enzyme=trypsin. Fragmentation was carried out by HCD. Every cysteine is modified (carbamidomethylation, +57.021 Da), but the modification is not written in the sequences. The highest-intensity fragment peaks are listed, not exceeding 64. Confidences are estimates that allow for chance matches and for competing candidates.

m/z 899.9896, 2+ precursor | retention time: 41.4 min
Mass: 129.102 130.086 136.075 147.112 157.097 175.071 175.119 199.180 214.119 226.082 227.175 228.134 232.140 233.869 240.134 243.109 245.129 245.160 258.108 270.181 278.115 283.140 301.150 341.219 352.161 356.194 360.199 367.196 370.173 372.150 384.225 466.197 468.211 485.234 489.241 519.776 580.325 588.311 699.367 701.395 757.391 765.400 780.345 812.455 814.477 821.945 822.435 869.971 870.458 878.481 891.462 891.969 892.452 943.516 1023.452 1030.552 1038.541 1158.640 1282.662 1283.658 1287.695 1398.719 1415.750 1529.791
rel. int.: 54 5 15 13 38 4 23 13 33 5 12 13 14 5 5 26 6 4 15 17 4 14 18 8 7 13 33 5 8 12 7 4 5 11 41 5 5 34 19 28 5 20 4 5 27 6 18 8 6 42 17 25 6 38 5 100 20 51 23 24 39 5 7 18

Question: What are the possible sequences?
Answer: [Carbamyl]-LLNQEKSELLVEQGR (high)

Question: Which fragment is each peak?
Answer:
mz,ion
129.102,a1+
157.097,b1+
175.119,y1+
199.180,int(LL-CO)
227.175,int(LL)
228.134,int(LN)
232.140,y2+
243.109,int(NQ)
258.108,int(QE)
270.181,b2+
356.194,int(LNQ)
360.199,y3+
367.196,b3-NH3+
372.150,int(NQE)
384.225,b3+
485.234,int(LNQE)
489.241,y4+
588.311,y5+
699.367,y12-H2O++
701.395,y6+
765.400,y13++
814.477,y7+
821.945,y14++
943.516,y8+
1030.552,y9+
1158.640,y10+
1287.695,y11+
1398.719,y12-NH3+
1415.750,y12+
1529.791,y13+